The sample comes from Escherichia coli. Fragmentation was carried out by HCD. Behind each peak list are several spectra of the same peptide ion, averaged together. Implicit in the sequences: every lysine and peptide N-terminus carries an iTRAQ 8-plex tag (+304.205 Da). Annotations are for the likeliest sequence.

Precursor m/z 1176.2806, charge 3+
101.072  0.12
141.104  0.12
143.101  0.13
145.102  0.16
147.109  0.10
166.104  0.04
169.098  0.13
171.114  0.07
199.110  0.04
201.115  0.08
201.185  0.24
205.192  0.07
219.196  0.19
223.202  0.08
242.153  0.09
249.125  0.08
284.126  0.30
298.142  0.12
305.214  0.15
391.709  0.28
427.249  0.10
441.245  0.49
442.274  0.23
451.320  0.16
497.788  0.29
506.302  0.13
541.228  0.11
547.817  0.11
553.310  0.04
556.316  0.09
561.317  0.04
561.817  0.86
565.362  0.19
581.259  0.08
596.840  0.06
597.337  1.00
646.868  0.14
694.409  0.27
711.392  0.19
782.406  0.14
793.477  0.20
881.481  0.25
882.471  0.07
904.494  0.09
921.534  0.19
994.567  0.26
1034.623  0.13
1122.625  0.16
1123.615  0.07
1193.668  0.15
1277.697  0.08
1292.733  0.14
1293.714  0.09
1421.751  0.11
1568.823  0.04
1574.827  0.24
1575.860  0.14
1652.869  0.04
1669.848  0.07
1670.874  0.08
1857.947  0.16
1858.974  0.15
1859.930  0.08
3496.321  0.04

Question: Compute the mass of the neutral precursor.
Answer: 3525.820 Da, the result of (m/z minus 1.00728) times 3.

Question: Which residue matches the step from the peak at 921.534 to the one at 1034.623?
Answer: The peaks are 113.089 apart, matching leucine or isoleucine (L/I) with residue mass 113.084.

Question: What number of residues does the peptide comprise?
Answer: 27 residues long.

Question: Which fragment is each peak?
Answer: 451.32 (y1); 565.36 (y2); 694.41 (y3); 793.48 (y4); 921.53 (y5); 1034.62 (y6); 1277.70 (y8); 1574.83 (y11); 1857.95 (y14); 442.27 (b1); 556.32 (b3); 782.41 (b5); 391.71 (b5++); 881.48 (b6); 441.25 (b6++); 994.57 (b7); 497.79 (b7++); 1122.63 (b8); 561.82 (b8++); 1193.67 (b9); 597.34 (b9++); 1292.73 (b10); 646.87 (b10++); 711.39 (b11++); 1568.82 (b12); 904.49 (y5-NH3); 553.31 (b8-NH3++); 1652.87 (b13-NH3); 141.10 (int(PA-CO)); 169.10 (int(PA)); 171.11 (int(AV)); 199.11 (int(TP)); 242.15 (int(LQ)); 249.13 (int(FT)); 284.13 (int(GPE)); 298.14 (int(PAE)); 541.23 (int(PAENE)); 581.26 (int(PADPAE)); 101.07 (imm(Q)); 305.21 (whole tag); 882.47 (b6 iso1); 1123.62 (b8 iso1); 1858.97 (y14 iso1)

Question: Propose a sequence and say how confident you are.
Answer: HGGPEVLQAVEFTPADPAENEIQVENK
Estimated confidence: 99%

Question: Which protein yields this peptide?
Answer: Quinone oxidoreductase 1 (qorA, P28304), residues 10 to 36.

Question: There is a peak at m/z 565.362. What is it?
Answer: The peak at m/z 565.362 is the ion y2, which here means the last 2 residues (NK), charge 1+.